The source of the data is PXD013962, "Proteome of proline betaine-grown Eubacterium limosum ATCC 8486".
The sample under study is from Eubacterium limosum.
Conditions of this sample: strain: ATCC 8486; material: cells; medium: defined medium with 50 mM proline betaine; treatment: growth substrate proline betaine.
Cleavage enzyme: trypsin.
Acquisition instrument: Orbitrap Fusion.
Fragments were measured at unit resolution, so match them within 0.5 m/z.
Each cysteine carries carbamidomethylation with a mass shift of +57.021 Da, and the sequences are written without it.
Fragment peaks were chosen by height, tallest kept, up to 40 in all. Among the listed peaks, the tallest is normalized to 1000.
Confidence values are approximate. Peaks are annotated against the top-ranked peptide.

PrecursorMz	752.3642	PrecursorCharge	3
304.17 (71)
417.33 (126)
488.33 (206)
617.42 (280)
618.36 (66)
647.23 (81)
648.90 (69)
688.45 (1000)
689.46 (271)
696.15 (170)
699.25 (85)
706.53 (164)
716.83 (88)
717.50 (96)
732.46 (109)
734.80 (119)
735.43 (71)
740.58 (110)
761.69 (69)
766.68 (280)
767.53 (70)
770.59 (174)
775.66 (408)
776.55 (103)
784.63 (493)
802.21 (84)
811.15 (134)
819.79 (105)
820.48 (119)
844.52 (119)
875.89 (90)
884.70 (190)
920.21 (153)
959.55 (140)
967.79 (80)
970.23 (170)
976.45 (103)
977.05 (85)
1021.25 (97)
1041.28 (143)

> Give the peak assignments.
304.17: y2, 417.33: y3, 488.33: y4, 617.42: y5, 618.36: y5 13C, 648.90: b12++, 688.45: y6, 689.46: y6 13C, 706.53: b13++, 732.46: b7-H2O, 734.80: b14++, 775.66: b15-H2O++, 784.63: b15++, 811.15: b16-H2O++, 844.52: y8, 884.70: b17++, 920.21: b18++, 959.55: y9, 976.45: b19++ or y18-H2O++, 1021.25: y19++, 1041.28: b20++

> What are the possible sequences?
TIADHIVSTNDEDGVAEAIER (99%)

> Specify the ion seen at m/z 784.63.
mz=784.63; ion=b15++; description=the first 15 residues (TIADHIVSTNDEDGV), charge 2+